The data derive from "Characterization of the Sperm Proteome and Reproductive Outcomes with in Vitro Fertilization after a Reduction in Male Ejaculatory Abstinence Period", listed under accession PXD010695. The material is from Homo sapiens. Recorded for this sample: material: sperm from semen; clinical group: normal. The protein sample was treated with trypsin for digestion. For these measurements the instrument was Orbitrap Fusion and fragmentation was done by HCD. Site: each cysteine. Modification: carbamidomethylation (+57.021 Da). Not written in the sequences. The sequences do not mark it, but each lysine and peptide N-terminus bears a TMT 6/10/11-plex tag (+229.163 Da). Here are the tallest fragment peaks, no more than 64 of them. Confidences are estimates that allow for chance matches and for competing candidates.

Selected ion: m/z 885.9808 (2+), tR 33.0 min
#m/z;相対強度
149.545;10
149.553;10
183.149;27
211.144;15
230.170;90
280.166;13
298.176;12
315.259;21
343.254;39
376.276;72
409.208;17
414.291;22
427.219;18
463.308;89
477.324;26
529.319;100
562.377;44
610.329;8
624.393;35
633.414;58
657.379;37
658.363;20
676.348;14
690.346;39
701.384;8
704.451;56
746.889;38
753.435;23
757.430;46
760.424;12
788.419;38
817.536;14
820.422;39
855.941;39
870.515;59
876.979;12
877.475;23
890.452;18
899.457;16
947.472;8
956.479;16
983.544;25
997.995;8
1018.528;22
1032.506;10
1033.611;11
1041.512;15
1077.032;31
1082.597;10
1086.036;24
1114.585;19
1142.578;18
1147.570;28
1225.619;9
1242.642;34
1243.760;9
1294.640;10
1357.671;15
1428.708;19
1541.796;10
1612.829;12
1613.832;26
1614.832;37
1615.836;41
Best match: LADQMVMEFTK, high, 99%
Formula: C73[13C]8H133N15[15N]2O22S2 | Theoretical neutral mass: 1769.9462 Da | Error: +0.5 ppm | Intensity explained: 42% | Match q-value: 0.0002 | Protein match: Cilia- and flagella-associated protein 45 (CFAP45, Q9UL16) | Protein's organism: Homo sapiens
Fragment matches: 376.276 y1, 477.324 y2, 624.393 y3, 753.435 y4, 983.544 y6, 1114.585 y7, 1242.642 y8, 1357.671 y9, 1428.708 y10, 343.254 b1, 414.291 b2, 529.319 b3, 657.379 b4, 788.419 b5, 1018.528 b7, 1147.570 b8, 1294.640 b9, 1225.619 y8-17, 315.259 a1, 760.424 a5, 876.979 p-18^2, 877.475 p-17^2, 230.170 intact tag